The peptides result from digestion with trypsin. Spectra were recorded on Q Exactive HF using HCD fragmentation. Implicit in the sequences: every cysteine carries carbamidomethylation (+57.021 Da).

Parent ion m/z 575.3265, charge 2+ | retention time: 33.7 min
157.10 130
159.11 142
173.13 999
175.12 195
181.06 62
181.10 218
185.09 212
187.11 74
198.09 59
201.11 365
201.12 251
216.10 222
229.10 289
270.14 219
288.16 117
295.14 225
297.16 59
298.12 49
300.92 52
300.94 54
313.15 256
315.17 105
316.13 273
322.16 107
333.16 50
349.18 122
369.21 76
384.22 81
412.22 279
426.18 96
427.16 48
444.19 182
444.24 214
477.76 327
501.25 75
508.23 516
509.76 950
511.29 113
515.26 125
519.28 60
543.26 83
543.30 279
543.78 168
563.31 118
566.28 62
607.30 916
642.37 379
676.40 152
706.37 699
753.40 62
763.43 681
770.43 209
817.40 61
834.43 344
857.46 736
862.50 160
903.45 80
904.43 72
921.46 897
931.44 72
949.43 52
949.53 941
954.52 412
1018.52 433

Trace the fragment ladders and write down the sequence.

Precursor m/z = 575.3265, charge = 2+, neutral mass = 1148.638 Da.

In the y series, reading runs from the C-terminus and begins at water plus a proton (19.018):
y1 175.12: +156.10 = R
y3 349.18: +174.06 = tentatively S + S
y ion 563.31: +214.13 = a gap that could be L/I + T
y ion 676.40: +113.09 = L/I
y ion 763.43: +87.03 = S
y ion 862.50: +99.07 = V
y ion 949.53: +87.03 = S
The gap from the last y ion to the whole peptide (MH+) is 200.12, which corresponds to a gap that could be L/I + S, or T + V

b series, reading in from the N-terminus, initial value a proton (1.007):
b2 201.12: +200.11 = a gap that could be L/I + S, or T + V
b3 288.16: +87.04 = S

Combined: [200.11 Da]SVSL[214.13 Da][174.06 Da]R. These steps give only the mass of each gap. I and L are not distinguished.

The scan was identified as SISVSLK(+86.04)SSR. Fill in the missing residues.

200.11: SI, 200.116 by calculation
214.13: K(+86.04), 214.132 by calculation
174.06: SS, 174.064 by calculation
Its calculated mass is 1148.640 Da, and the precursor gives 1148.638.

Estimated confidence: 90%
Assigned peaks:
a2 173.13
y8 949.53
y6 763.43
b2 201.12
b3-H2O 270.14
y1 175.12
y7 862.50
y5 676.40
y3 349.18
y4 563.31
b3 288.16
b4-H2O 369.21